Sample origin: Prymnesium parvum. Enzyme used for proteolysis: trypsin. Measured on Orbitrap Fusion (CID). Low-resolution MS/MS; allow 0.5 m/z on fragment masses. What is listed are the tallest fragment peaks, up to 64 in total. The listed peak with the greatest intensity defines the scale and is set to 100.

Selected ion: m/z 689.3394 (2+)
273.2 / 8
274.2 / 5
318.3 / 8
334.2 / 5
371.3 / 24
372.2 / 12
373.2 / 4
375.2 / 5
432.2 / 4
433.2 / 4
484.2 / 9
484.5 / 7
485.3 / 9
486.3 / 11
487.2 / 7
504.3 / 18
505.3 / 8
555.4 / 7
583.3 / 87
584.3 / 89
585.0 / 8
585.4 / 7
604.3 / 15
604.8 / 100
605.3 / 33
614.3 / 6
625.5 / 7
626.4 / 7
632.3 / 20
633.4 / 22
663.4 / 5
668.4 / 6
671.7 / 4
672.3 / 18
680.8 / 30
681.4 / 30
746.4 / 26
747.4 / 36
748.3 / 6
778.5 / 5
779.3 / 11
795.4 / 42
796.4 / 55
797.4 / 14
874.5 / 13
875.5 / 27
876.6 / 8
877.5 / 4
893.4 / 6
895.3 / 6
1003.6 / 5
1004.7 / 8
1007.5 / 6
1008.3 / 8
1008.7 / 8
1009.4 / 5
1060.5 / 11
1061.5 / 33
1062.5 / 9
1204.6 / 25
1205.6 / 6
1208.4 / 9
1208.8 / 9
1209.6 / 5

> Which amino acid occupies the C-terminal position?
Arginine, i.e. R.

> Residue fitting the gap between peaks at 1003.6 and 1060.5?
Subtraction gives 56.9, which matches the residue mass of glycine (G) (57.0).

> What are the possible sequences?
{"AVFGEQYPDPVR": "near certain, 99%"}

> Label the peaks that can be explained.
y2 = 274.2; y3 = 371.3; y5 = 583.3; y6 = 746.4; y7 = 874.5; y8 = 1003.6; y9 = 1060.5; b3 = 318.3; b4 = 375.2; b5 = 504.3; b6 = 632.3; b7 = 795.4; b9 = 1007.5; b6-18 = 614.3; b7-17 = 778.5; b8-17 = 875.5; y4 or b5-18 = 486.3; y10^2+ or a6 = 604.3; b5 isotope = 505.3; b8-17 isotope = 876.6